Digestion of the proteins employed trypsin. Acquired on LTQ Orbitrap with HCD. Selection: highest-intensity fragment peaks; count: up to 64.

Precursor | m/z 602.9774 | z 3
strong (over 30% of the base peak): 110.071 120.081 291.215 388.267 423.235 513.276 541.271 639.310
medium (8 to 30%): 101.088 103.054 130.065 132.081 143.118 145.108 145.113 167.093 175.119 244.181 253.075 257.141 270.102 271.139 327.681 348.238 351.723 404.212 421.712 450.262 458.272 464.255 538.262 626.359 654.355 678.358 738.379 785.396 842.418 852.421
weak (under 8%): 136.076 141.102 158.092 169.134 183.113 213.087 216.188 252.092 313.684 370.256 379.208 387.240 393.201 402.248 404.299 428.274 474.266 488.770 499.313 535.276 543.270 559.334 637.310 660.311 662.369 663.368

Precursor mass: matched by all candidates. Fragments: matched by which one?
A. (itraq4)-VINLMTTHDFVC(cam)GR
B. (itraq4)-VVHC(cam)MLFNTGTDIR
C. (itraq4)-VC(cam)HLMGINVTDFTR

C, (itraq4)-VC(cam)HLMGINVTDFTR.

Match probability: 0.99
Ions assigned: 110.071 Imm-H; 120.081 Imm-F; 158.092 y1-NH3; 175.119 y1; 244.181 b1; 271.139 b3++; 327.681 b4++; 393.201 b5++; 404.212 b2; 421.712 b6++; 423.235 y3; 513.276 a3; 535.276 b8++; 538.262 y4; 541.271 b3; 626.359 a4; 639.310 y5; 654.355 b4; 738.379 y6; 785.396 b5; 842.418 b6; 852.421 y7